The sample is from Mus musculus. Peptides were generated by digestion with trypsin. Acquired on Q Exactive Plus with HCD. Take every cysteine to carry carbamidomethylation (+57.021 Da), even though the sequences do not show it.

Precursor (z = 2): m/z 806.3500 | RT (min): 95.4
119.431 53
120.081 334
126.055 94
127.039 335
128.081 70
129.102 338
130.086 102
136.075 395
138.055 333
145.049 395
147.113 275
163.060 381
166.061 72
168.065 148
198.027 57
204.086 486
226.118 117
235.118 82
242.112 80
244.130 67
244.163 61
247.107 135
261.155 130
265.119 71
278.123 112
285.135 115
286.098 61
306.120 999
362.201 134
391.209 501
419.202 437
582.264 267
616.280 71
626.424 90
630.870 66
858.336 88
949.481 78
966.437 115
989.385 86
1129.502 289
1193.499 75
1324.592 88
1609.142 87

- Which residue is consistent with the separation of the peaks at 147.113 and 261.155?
  The two peaks differ by 114.042; this matches asparagine (N), residue mass 114.043.

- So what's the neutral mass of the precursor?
  It comes to 1610.685 Da, via (m/z − 1.00728) × 2.

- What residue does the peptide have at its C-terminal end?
  K, lysine.

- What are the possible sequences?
  (pyro)-QGHIYM(ox)EMNFTNK
Probability correct: 90%
Other possibilities: (pyro)-QGHIYMEM(ox)NFTNK (confidence 10%)

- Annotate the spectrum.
  - b3, 306.12
- a4, 391.21
- b4, 419.20
- Imm-Y, 136.08
- y1-H2O, 129.10
- Imm-F, 120.08
- y9-CH4SO, 1129.50
- y1, 147.11
- b5, 582.26
- y3, 362.20
- y2, 261.16
- y8-CH4SO, 966.44
- a3, 278.12
- y1-NH3, 130.09
- b7, 858.34
- b8, 989.39
- y9, 1193.50
- y2-NH3, 244.13

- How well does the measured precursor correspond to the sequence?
  Theory gives m/z 806.3502; the error is then -0.2 ppm.

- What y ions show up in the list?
  y1, y2, y3 and y9.

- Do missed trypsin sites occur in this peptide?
  No site was missed.